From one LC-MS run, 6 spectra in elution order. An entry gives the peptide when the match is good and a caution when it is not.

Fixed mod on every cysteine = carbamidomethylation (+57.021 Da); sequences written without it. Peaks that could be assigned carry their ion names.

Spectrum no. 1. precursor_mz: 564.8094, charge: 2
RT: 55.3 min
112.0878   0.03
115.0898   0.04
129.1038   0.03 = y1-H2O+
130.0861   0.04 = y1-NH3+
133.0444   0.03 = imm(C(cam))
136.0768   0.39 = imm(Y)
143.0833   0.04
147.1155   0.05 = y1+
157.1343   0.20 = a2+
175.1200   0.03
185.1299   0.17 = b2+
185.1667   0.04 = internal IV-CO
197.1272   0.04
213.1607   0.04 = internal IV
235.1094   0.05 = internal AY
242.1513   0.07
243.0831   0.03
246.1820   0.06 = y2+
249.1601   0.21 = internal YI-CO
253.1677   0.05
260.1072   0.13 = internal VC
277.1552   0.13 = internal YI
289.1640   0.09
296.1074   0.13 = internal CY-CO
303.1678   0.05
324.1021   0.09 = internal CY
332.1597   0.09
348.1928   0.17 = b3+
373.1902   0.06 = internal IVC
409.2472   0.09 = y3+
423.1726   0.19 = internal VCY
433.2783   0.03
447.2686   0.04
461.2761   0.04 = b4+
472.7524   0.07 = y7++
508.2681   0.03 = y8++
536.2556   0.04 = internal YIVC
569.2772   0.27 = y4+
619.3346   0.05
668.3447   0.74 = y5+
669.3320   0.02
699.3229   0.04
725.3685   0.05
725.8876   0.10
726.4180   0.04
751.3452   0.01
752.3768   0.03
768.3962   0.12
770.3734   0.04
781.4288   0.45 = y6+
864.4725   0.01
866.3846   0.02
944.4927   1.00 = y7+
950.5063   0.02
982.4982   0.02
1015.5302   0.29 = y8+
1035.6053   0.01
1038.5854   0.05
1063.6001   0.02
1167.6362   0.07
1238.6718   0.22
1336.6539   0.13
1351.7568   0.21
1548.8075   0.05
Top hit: LAYIVCYVK (0.99)

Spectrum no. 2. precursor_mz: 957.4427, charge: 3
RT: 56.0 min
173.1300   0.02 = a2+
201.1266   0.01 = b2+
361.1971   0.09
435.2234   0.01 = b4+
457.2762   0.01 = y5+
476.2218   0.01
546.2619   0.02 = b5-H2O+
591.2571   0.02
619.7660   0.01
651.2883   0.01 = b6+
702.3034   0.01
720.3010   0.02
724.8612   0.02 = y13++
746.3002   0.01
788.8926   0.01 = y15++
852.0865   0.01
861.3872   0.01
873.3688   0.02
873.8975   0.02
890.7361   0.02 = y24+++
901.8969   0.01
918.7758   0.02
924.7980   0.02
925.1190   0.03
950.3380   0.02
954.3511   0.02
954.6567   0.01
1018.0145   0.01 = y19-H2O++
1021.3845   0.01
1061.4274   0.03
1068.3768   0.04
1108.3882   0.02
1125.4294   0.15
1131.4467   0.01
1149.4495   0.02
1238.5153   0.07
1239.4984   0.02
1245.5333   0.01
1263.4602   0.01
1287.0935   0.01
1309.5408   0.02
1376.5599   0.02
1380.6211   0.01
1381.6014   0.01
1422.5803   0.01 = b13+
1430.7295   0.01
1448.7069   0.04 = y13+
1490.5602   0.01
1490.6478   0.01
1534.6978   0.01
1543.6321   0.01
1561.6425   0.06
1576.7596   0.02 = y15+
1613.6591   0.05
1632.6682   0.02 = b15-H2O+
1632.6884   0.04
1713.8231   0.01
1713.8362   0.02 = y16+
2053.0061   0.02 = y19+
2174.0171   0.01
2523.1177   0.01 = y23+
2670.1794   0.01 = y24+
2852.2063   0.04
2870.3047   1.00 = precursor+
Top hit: TVFSESS(+79.97)PELHGAPMYDSERIPAAAK (0.80) or TVFSES(+79.97)SPELHGAPMYDSERIPAAAK (0.10)

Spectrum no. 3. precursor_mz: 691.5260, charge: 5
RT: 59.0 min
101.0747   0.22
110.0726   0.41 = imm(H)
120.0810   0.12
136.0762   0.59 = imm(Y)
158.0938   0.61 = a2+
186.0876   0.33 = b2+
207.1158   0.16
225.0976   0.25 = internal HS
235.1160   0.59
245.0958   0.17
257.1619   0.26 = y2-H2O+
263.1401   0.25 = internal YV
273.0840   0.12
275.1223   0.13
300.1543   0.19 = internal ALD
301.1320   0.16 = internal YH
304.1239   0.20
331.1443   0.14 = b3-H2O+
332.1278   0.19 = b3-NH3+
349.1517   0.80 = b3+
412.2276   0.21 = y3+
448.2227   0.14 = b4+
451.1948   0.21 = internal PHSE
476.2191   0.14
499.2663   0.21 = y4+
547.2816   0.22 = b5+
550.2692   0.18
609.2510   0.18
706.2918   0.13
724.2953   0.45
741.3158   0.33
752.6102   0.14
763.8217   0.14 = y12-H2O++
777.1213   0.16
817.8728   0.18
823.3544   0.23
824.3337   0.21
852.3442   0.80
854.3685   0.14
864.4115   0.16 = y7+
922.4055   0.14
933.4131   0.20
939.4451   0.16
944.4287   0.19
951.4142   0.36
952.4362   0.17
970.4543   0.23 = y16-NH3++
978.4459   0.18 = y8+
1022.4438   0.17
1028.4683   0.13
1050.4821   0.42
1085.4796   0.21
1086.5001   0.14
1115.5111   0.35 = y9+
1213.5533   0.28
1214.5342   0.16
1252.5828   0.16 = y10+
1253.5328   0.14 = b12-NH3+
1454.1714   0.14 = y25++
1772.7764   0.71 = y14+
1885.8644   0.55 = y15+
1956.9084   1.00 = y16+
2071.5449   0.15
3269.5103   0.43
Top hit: NAYVVPHSESADQVALDIEYHHNMYASHQK (0.90)

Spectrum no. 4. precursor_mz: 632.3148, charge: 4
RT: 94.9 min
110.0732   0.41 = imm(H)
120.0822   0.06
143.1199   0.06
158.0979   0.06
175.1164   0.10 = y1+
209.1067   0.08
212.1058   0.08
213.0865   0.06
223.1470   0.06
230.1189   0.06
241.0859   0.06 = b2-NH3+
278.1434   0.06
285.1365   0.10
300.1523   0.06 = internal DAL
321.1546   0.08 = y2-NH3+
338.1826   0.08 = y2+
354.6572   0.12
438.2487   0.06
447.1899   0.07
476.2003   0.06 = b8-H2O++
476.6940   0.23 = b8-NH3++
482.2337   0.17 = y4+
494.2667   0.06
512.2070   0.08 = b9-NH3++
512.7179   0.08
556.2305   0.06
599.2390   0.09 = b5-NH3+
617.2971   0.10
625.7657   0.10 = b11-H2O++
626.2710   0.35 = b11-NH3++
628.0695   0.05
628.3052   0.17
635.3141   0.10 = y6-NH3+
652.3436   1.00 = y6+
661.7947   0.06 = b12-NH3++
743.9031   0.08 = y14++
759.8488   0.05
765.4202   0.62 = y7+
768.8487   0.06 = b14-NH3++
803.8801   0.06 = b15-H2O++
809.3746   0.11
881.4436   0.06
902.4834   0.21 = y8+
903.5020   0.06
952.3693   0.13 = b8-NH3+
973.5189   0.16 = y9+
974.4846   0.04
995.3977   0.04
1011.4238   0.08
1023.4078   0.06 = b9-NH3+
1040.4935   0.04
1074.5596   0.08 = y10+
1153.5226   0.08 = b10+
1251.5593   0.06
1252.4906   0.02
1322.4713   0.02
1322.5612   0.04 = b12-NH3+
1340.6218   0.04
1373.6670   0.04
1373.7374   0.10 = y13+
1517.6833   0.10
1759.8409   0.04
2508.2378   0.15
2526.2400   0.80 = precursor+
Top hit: QESDRHTDALDAITAHLGIGSYR (0.90)

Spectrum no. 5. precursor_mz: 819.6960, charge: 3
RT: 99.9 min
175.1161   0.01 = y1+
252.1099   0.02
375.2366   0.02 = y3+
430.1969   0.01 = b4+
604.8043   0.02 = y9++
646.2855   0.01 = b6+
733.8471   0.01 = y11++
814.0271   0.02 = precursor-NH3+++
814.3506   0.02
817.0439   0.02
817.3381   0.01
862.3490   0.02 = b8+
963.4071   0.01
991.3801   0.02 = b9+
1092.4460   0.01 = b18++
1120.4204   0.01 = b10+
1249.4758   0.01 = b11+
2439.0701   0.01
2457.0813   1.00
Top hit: RGSESESEEEEEQQRYETVR (0.90)

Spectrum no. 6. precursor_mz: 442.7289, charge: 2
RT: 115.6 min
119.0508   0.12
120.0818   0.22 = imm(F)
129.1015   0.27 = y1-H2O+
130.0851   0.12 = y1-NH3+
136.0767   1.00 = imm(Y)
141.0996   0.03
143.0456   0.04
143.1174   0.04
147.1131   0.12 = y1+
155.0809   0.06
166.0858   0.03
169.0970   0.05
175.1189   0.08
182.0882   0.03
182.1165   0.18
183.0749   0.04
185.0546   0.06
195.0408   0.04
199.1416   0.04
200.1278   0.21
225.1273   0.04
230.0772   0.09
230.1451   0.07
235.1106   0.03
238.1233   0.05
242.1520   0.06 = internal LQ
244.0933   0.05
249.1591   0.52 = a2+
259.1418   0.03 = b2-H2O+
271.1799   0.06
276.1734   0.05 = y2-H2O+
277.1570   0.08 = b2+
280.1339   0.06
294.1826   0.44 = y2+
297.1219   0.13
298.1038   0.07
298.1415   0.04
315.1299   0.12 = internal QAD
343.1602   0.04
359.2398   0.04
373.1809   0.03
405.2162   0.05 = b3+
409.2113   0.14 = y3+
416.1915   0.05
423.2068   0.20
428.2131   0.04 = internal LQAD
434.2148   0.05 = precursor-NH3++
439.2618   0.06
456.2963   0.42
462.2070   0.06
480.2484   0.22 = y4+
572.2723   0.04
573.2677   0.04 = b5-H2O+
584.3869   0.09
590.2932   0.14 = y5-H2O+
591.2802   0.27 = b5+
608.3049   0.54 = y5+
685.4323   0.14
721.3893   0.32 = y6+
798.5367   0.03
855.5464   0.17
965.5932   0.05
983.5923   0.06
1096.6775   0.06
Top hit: YLQADFK (0.99)

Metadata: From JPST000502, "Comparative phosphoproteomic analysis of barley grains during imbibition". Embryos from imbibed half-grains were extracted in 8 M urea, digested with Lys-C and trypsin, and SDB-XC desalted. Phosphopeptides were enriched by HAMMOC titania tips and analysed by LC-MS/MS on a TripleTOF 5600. Recorded for this sample: organism: Hordeum vulgare; strain: Golden Promise; material: embryo; extract: phosphopeptide enrichment (HAMMOC, titania). Protease used: trypsin. Instrument used: TripleTOF 5600.